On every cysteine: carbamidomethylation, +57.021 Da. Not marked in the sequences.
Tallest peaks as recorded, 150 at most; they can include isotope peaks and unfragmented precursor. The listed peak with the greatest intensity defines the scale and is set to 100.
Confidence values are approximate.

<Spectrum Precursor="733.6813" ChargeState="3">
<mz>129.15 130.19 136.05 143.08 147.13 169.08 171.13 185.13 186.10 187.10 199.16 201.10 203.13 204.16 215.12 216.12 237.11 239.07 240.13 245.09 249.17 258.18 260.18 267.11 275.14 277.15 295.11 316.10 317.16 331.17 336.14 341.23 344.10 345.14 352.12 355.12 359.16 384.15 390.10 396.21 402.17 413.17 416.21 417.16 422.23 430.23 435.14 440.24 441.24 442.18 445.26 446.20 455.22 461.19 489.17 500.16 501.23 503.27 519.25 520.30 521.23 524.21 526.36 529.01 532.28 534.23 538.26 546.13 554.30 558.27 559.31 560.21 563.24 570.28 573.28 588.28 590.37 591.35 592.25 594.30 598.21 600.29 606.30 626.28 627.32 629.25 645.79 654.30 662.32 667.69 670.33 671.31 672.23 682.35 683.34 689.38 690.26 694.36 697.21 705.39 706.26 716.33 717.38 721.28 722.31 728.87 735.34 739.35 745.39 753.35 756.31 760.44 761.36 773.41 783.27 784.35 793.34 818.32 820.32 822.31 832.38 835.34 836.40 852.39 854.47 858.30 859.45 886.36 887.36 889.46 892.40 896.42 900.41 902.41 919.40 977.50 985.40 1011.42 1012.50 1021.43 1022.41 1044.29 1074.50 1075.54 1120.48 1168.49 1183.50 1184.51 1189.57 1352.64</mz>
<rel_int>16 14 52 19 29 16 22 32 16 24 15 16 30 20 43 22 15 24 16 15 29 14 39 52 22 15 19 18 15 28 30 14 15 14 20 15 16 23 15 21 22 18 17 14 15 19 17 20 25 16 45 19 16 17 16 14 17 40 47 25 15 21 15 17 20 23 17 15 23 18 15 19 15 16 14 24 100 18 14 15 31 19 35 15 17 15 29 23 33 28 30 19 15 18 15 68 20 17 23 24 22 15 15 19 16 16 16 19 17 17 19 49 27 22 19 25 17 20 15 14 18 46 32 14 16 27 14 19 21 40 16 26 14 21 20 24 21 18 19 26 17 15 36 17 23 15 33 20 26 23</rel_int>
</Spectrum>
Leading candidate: VDEPTLQM(+15.99)TFSVNDSPFAGK (0.99)
Chemical formula: C96H147N23O34S
Monoisotopic mass: 2198.0202 Da
Mass error: +0.9 ppm
Bond coverage: 13 of 19
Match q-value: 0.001
Assignments: y1 +K 147.13, y2 +G 204.16, y3 +A 275.14, y4 +F 422.23, y5 +P 519.25, y5^2 260.18, y6 +S 606.30, y7 +D 721.28, y8 +N 835.34, y10 +SV 1021.43, y11 +F 1168.49, b2 +VD 215.12, b3 +E 344.10, b4 +P 441.24, b16^2 889.46, y5-H2O 501.23, y6-H2O 588.28, y8-NH3 818.32, b5-H2O 524.21, a3 316.10, a2 or y2-NH3 187.10, y8+i 836.40, y10+i 1022.41

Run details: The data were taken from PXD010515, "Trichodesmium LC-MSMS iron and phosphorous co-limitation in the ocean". Organism(s): Trichodesmium erythraeum IMS101. Digested with trypsin. Which instrument? Orbitrap Fusion. Expect fragment mass errors of up to 0.5 m/z.